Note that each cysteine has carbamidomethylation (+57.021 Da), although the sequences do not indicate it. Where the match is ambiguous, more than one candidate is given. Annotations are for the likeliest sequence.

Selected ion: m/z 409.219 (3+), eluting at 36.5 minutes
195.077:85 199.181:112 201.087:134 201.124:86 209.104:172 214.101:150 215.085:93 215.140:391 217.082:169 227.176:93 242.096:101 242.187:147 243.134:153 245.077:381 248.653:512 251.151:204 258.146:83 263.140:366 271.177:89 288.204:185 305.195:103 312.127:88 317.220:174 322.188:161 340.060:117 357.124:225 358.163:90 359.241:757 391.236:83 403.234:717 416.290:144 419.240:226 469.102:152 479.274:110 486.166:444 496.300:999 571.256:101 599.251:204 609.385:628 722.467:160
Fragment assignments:
* 288.204 = y2 +LR
* 359.241 = y3 +A
* 496.300 = y4 +H
* 248.653 = y4 2+
* 609.385 = y5 +L
* 305.195 = y5 2+
* 722.467 = y6 +I
* 271.177 = y2-NH3
* 479.274 = y4-NH3
* 242.096 = b2-H2O
* 357.124 = b3-H2O
* 486.166 = b4-H2O
* 599.251 = b5-H2O
* 199.181 = IL-CO internal
* 209.104 = HA internal
* 215.140 = EI-CO internal
* 217.082 = DE-CO internal
* 227.176 = IL internal
* 243.134 = EI internal
* 245.077 = DE internal
* 251.151 = LH internal
* 322.188 = LHA internal
* 358.163 = DEI internal
Top candidate: QMDEILHALR
P(correct): 99%
Modifications: none
Elemental formula: C52H88N16O16S
Matched intensity: 69%
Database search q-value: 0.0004
Measured neutral mass: 1224.635 Da
Order not shown by the fragments: Q1-E4, L9-R10

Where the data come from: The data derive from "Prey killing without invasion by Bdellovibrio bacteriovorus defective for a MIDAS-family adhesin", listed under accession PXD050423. Experimental condition: organism: Escherichia coli prey with Bdellovibrio bacteriovorus predator; strain: B. bacteriovorus HD100 Δbd0875 on E. coli S17-1; material: empty bdelloplasts enriched by Percoll gradient; genotype: predator deletion of bd0875 (MIDAS adhesin). Peptides were produced with trypsin as the protease. Measured on Q Exactive (HCD).